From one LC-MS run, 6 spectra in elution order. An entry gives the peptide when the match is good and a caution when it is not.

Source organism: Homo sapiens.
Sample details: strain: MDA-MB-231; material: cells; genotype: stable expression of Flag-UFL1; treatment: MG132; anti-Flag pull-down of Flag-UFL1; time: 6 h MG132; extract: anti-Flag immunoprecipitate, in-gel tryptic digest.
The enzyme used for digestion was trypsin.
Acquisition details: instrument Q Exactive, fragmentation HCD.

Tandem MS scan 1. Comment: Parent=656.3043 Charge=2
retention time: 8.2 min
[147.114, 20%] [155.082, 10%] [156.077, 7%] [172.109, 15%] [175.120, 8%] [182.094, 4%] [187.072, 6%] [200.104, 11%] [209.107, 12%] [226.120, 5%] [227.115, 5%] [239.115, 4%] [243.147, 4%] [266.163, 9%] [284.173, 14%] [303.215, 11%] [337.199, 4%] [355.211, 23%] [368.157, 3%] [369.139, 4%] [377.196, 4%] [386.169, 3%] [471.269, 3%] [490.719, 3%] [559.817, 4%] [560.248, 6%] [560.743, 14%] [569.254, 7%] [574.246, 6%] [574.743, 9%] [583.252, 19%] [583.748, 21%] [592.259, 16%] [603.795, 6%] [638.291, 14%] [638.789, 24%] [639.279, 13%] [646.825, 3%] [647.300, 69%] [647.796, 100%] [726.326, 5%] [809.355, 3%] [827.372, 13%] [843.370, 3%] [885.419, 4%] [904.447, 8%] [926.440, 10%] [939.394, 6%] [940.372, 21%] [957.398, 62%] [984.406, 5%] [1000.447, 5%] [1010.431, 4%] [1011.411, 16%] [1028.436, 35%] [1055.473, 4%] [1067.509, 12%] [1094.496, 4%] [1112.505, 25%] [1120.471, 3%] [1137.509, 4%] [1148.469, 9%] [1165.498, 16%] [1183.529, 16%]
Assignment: QAGEVTYADAHK, carrying a sodium ion in place of a proton (+21.982 Da) at an undetermined site
Estimated confidence: very likely, 90%
Assigned peaks:
[147.114, 20%] [y1] [155.082, 10%] [?] [156.077, 7%] [?] [172.109, 15%] [a2] [175.120, 8%] [?] [182.094, 4%] [b2-H2O] [187.072, 6%] [internal GE] [200.104, 11%] [b2] [209.107, 12%] [internal AH] [226.120, 5%] [?] [227.115, 5%] [?] [239.115, 4%] [b3-H2O] [243.147, 4%] [?] [266.163, 9%] [y2-H2O] [284.173, 14%] [y2] [303.215, 11%] [?] [337.199, 4%] [y3-H2O] [355.211, 23%] [y3] [368.157, 3%] [b4-H2O] [369.139, 4%] [b4-NH3] [377.196, 4%] [?] [386.169, 3%] [b4] [471.269, 3%] [?] [490.719, 3%] [?] [559.817, 4%] [?] [560.248, 6%] [?] [560.743, 14%] [?] [569.254, 7%] [?] [574.246, 6%] [b11-H2O^2+] [574.743, 9%] [b11-NH3^2+] [583.252, 19%] [b11^2+] [583.748, 21%] [b11^2+ isotope] [592.259, 16%] [?] [603.795, 6%] [?] [638.291, 14%] [?] [638.789, 24%] [?] [639.279, 13%] [?] [646.825, 3%] [?] [647.300, 69%] [prec-H2O^2+] [647.796, 100%] [prec-NH3^2+] [726.326, 5%] [y6] [809.355, 3%] [y7-H2O] [827.372, 13%] [y7] [843.370, 3%] [?] [885.419, 4%] [?] [904.447, 8%] [?] [926.440, 10%] [y8] [939.394, 6%] [b9-H2O] [940.372, 21%] [b9-NH3] [957.398, 62%] [b9] [984.406, 5%] [?] [1000.447, 5%] [a10] [1010.431, 4%] [b10-H2O] [1011.411, 16%] [b10-NH3] [1028.436, 35%] [b10] [1055.473, 4%] [?] [1067.509, 12%] [?] [1094.496, 4%] [y10-H2O] [1112.505, 25%] [y10] [1120.471, 3%] [?] [1137.509, 4%] [?] [1148.469, 9%] [b11-NH3] [1165.498, 16%] [b11] [1183.529, 16%] [?]

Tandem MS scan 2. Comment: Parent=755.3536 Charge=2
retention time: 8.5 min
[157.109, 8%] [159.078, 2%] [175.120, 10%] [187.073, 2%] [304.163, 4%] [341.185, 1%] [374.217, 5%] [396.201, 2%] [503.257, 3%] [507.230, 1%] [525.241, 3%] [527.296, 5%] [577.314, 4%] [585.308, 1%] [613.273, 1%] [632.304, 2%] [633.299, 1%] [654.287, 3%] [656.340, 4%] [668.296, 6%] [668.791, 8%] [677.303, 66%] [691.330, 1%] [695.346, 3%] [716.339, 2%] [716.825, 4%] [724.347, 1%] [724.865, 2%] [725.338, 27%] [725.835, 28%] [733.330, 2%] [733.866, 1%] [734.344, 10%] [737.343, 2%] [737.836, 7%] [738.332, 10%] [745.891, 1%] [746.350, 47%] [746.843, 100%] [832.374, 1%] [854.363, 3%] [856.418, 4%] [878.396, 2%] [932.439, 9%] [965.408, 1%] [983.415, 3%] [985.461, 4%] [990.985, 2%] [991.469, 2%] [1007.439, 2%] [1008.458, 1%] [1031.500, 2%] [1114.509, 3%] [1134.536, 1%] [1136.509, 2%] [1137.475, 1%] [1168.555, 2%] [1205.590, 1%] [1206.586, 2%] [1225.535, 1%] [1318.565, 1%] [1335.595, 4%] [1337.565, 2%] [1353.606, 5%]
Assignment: RQLEEAEEEAQR + a sodium ion in place of a proton (+21.982 Da) (site open)
Estimated confidence: very likely, 90%
Assigned peaks:
[157.109, 8%] [y1-H2O] [159.078, 2%] [?] [175.120, 10%] [y1] [187.073, 2%] [?] [304.163, 4%] [?] [341.185, 1%] [?] [374.217, 5%] [y3] [396.201, 2%] [?] [503.257, 3%] [?] [507.230, 1%] [y4-H2O] [525.241, 3%] [y4] [527.296, 5%] [b4] [577.314, 4%] [?] [585.308, 1%] [?] [613.273, 1%] [y10^2+] [632.304, 2%] [?] [633.299, 1%] [?] [654.287, 3%] [y5] [656.340, 4%] [b5] [668.296, 6%] [b11^2+] [668.791, 8%] [y11-NH3^2+] [677.303, 66%] [y11^2+] [691.330, 1%] [?] [695.346, 3%] [?] [716.339, 2%] [?] [716.825, 4%] [?] [724.347, 1%] [?] [724.865, 2%] [?] [725.338, 27%] [?] [725.835, 28%] [?] [733.330, 2%] [?] [733.866, 1%] [?] [734.344, 10%] [?] [737.343, 2%] [?] [737.836, 7%] [?] [738.332, 10%] [?] [745.891, 1%] [?] [746.350, 47%] [prec-H2O^2+] [746.843, 100%] [prec-NH3^2+] [832.374, 1%] [?] [854.363, 3%] [y7] [856.418, 4%] [b7] [878.396, 2%] [?] [932.439, 9%] [?] [965.408, 1%] [y8-H2O] [983.415, 3%] [y8] [985.461, 4%] [b8] [990.985, 2%] [?] [991.469, 2%] [?] [1007.439, 2%] [?] [1008.458, 1%] [?] [1031.500, 2%] [?] [1114.509, 3%] [?] [1134.536, 1%] [?] [1136.509, 2%] [?] [1137.475, 1%] [?] [1168.555, 2%] [?] [1205.590, 1%] [?] [1206.586, 2%] [?] [1225.535, 1%] [y10] [1318.565, 1%] [b11-NH3] [1335.595, 4%] [b11] [1337.565, 2%] [?] [1353.606, 5%] [y11]

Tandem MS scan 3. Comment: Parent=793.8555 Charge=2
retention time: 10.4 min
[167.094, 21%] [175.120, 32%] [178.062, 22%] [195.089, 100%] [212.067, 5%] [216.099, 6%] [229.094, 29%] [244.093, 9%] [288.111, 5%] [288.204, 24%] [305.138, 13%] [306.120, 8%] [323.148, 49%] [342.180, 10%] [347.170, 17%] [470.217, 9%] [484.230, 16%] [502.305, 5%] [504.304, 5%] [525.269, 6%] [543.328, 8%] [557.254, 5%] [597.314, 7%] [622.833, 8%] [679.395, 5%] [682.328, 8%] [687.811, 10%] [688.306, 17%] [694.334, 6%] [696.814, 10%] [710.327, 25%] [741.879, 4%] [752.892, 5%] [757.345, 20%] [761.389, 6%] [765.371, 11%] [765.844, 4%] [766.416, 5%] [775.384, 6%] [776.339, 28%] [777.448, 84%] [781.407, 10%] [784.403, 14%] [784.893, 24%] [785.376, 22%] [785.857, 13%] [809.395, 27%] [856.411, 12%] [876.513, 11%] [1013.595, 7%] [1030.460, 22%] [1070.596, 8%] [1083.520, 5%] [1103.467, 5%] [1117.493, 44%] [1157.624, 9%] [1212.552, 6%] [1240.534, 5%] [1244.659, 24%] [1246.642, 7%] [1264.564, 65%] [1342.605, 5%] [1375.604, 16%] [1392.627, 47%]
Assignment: GHQFSC(+71.04)VC(+57.02)LHGDR
Estimated confidence: very likely, 90%
Assigned peaks:
[167.094, 21%] [a2] [175.120, 32%] [y1] [178.062, 22%] [?] [195.089, 100%] [b2] [212.067, 5%] [?] [216.099, 6%] [?] [229.094, 29%] [?] [244.093, 9%] [?] [288.111, 5%] [?] [288.204, 24%] [?] [305.138, 13%] [b3-H2O] [306.120, 8%] [b3-NH3] [323.148, 49%] [b3] [342.180, 10%] [?] [347.170, 17%] [y3] [470.217, 9%] [b4] [484.230, 16%] [y4] [502.305, 5%] [?] [504.304, 5%] [?] [525.269, 6%] [?] [543.328, 8%] [?] [557.254, 5%] [b5] [597.314, 7%] [y5] [622.833, 8%] [?] [679.395, 5%] [?] [682.328, 8%] [?] [687.811, 10%] [y11-H2O^2+] [688.306, 17%] [y11-NH3^2+] [694.334, 6%] [?] [696.814, 10%] [y11^2+] [710.327, 25%] [?] [741.879, 4%] [?] [752.892, 5%] [?] [757.345, 20%] [y6] [761.389, 6%] [?] [765.371, 11%] [?] [765.844, 4%] [?] [766.416, 5%] [?] [775.384, 6%] [?] [776.339, 28%] [?] [777.448, 84%] [?] [781.407, 10%] [?] [784.403, 14%] [?] [784.893, 24%] [?] [785.376, 22%] [?] [785.857, 13%] [?] [809.395, 27%] [?] [856.411, 12%] [y7] [876.513, 11%] [?] [1013.595, 7%] [?] [1030.460, 22%] [y8] [1070.596, 8%] [?] [1083.520, 5%] [?] [1103.467, 5%] [?] [1117.493, 44%] [y9] [1157.624, 9%] [?] [1212.552, 6%] [a10] [1240.534, 5%] [b10] [1244.659, 24%] [?] [1246.642, 7%] [?] [1264.564, 65%] [y10] [1342.605, 5%] [?] [1375.604, 16%] [y11-NH3] [1392.627, 47%] [y11]

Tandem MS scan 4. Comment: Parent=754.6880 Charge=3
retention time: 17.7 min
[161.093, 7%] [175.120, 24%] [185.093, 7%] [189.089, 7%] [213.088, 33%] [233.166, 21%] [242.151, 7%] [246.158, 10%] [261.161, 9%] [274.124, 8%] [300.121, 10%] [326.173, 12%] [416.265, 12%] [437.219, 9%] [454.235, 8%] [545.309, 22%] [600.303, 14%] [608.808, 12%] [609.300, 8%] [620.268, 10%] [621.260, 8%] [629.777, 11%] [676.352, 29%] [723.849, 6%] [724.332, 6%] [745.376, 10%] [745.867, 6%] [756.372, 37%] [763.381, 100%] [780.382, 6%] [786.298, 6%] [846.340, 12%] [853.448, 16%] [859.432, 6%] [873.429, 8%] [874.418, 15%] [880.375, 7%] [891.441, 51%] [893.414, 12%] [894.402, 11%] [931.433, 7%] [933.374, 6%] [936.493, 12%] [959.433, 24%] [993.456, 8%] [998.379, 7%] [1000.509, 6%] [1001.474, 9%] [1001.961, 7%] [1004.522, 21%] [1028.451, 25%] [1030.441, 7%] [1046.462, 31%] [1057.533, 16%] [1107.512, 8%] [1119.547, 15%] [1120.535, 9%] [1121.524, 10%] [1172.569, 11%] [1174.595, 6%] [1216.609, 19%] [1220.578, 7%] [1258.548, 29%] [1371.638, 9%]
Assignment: IFC(+57.02)C(+71.04)HGGLSPDLQSMEQIR
Estimated confidence: likely, 70%
Assigned peaks:
[161.093, 7%] [?] [175.120, 24%] [y1] [185.093, 7%] [internal SP] [189.089, 7%] [?] [213.088, 33%] [internal PD] [233.166, 21%] [a2] [242.151, 7%] [internal LQ] [246.158, 10%] [?] [261.161, 9%] [b2] [274.124, 8%] [?] [300.121, 10%] [internal SPD] [326.173, 12%] [internal PDL] [416.265, 12%] [y3] [437.219, 9%] [y7-H2O^2+] [454.235, 8%] [internal PDLQ] [545.309, 22%] [y4] [600.303, 14%] [y10-NH3^2+] [608.808, 12%] [y10^2+] [609.300, 8%] [?] [620.268, 10%] [?] [621.260, 8%] [?] [629.777, 11%] [b11^2+] [676.352, 29%] [y5] [723.849, 6%] [?] [724.332, 6%] [?] [745.376, 10%] [y6-H2O] [745.867, 6%] [?] [756.372, 37%] [?] [763.381, 100%] [y6] [780.382, 6%] [?] [786.298, 6%] [?] [846.340, 12%] [b7] [853.448, 16%] [?] [859.432, 6%] [?] [873.429, 8%] [y7-H2O] [874.418, 15%] [y7-NH3] [880.375, 7%] [?] [891.441, 51%] [y7] [893.414, 12%] [?] [894.402, 11%] [?] [931.433, 7%] [a8] [933.374, 6%] [?] [936.493, 12%] [?] [959.433, 24%] [b8] [993.456, 8%] [?] [998.379, 7%] [?] [1000.509, 6%] [?] [1001.474, 9%] [?] [1001.961, 7%] [?] [1004.522, 21%] [y8] [1028.451, 25%] [b9-H2O] [1030.441, 7%] [?] [1046.462, 31%] [b9] [1057.533, 16%] [?] [1107.512, 8%] [?] [1119.547, 15%] [y9] [1120.535, 9%] [?] [1121.524, 10%] [?] [1172.569, 11%] [?] [1174.595, 6%] [?] [1216.609, 19%] [y10] [1220.578, 7%] [?] [1258.548, 29%] [b11] [1371.638, 9%] [b12]

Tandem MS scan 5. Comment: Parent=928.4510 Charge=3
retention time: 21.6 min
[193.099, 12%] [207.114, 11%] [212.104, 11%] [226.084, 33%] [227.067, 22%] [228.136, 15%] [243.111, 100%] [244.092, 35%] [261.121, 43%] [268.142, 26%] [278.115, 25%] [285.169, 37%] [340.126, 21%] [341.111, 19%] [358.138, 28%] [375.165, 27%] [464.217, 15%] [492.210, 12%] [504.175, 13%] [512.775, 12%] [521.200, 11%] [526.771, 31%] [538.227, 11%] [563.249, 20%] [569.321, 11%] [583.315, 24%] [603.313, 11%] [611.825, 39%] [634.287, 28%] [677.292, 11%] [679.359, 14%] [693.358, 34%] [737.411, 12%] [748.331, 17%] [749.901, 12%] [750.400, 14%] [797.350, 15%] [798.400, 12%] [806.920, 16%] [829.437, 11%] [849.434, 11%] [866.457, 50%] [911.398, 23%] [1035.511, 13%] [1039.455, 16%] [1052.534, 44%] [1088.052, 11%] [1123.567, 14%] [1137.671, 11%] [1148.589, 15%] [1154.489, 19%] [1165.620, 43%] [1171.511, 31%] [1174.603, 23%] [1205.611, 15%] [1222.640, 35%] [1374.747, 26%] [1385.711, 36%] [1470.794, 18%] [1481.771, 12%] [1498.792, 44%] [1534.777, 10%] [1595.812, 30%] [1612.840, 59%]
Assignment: unassigned

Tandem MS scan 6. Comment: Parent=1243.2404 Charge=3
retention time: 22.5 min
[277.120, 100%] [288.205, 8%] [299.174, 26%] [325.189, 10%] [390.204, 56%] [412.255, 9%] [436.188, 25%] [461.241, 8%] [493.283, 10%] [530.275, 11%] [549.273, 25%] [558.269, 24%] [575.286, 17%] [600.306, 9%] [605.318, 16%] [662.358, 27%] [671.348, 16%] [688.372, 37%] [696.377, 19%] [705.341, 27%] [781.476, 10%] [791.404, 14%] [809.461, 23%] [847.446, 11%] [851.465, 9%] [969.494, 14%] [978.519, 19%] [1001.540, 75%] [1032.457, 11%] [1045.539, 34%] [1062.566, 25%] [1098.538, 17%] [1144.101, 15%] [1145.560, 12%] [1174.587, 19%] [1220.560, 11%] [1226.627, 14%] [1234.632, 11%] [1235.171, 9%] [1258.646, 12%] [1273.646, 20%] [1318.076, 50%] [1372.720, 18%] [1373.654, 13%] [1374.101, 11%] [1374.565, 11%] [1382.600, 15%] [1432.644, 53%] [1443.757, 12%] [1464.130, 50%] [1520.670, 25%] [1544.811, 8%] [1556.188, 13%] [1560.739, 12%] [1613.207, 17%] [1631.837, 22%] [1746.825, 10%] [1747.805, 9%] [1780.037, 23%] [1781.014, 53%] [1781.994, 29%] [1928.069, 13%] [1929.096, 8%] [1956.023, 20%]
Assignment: FEIINAIYEPTE(+14.02)EEC(+57.02)EWKPDEEDEISEELK
Estimated confidence: long shot, 10%
Next best: FEIINAIYEPTEEEC(+57.02)E(+14.02)WKPDEEDEISEELK [long shot, 10%]; FEIINAIYEPTEEE(+14.02)C(+57.02)EWKPDEEDEISEELK [long shot, 10%]; FEIINAIYEPTEE(+14.02)EC(+57.02)EWKPDEEDEISEELK [long shot, 10%]
Assigned peaks, assuming the first:
[277.120, 100%] [b2] [288.205, 8%] [?] [299.174, 26%] [internal INA] [325.189, 10%] [?] [390.204, 56%] [b3] [412.255, 9%] [?] [436.188, 25%] [?] [461.241, 8%] [?] [493.283, 10%] [?] [530.275, 11%] [?] [549.273, 25%] [?] [558.269, 24%] [?] [575.286, 17%] [?] [600.306, 9%] [b5-NH3] [605.318, 16%] [y5] [662.358, 27%] [?] [671.348, 16%] [b6-NH3] [688.372, 37%] [b6] [696.377, 19%] [?] [705.341, 27%] [?] [781.476, 10%] [?] [791.404, 14%] [?] [809.461, 23%] [?] [847.446, 11%] [y7] [851.465, 9%] [?] [969.494, 14%] [?] [978.519, 19%] [?] [1001.540, 75%] [?] [1032.457, 11%] [?] [1045.539, 34%] [?] [1062.566, 25%] [?] [1098.538, 17%] [?] [1144.101, 15%] [?] [1145.560, 12%] [?] [1174.587, 19%] [?] [1220.560, 11%] [y10] [1226.627, 14%] [?] [1234.632, 11%] [?] [1235.171, 9%] [?] [1258.646, 12%] [?] [1273.646, 20%] [b11-H2O] [1318.076, 50%] [y21^2+] [1372.720, 18%] [?] [1373.654, 13%] [?] [1374.101, 11%] [?] [1374.565, 11%] [?] [1382.600, 15%] [y22^2+] [1432.644, 53%] [y12] [1443.757, 12%] [?] [1464.130, 50%] [y23^2+] [1520.670, 25%] [y24^2+] [1544.811, 8%] [?] [1556.188, 13%] [y25^2+] [1560.739, 12%] [y13] [1613.207, 17%] [y26^2+] [1631.837, 22%] [?] [1746.825, 10%] [y14] [1747.805, 9%] [?] [1780.037, 23%] [?] [1781.014, 53%] [?] [1781.994, 29%] [?] [1928.069, 13%] [?] [1929.096, 8%] [?] [1956.023, 20%] [?]